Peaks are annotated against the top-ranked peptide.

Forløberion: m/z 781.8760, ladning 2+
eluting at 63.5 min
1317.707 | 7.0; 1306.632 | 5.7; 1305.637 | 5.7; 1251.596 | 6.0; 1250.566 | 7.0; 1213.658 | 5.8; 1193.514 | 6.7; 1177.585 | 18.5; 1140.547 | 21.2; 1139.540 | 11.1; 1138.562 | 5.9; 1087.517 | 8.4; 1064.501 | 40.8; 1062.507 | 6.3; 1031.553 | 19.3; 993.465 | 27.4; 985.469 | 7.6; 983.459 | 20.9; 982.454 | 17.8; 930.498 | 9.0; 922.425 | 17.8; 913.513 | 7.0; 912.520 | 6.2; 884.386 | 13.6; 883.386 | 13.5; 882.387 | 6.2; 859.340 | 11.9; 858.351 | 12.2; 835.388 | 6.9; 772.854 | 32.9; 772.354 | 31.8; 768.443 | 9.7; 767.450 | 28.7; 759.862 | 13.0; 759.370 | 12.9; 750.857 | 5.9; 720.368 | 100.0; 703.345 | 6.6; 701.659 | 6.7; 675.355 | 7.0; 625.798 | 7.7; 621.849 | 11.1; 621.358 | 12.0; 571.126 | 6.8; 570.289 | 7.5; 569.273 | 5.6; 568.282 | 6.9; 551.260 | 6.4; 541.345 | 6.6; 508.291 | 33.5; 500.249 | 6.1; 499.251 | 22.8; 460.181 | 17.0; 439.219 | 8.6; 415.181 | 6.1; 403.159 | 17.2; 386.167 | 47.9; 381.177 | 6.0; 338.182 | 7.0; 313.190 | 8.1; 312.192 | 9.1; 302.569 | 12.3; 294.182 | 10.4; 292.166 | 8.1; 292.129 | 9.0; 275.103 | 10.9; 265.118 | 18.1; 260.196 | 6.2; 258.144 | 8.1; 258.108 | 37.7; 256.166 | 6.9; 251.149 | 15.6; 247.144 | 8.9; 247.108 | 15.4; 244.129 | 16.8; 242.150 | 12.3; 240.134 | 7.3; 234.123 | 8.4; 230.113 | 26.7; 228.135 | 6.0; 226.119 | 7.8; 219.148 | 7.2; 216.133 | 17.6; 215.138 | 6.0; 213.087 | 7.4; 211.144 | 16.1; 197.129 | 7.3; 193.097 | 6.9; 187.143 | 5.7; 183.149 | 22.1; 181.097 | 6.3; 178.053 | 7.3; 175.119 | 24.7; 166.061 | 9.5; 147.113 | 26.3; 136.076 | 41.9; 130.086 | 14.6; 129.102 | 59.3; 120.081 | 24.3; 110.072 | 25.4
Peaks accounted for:
mz,ion
175.12,y1
508.29,y4
720.37,y6
835.39,y7
922.43,y8
993.47,y9
1064.50,y10
1177.59,y11
1305.64,y12
258.11,b2
386.17,b3
499.25,b4
570.29,b5
703.35,y6-NH3
230.11,a2
256.17,internal-LAA
313.19,internal-QLA
136.08,imm(Y)
1306.63,y12 M+1
Candidates, best first:
- (+57.02)-AEQLAASDPDYGLR: 0.70

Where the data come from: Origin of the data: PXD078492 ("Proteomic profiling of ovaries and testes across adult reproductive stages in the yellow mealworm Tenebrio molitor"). The sample under study is from Tenebrio molitor. Experimental condition: material: ovary; time: 1 days post-eclosion. Digest: trypsin. Fragmentation by HCD; spectra measured on Q Exactive HF.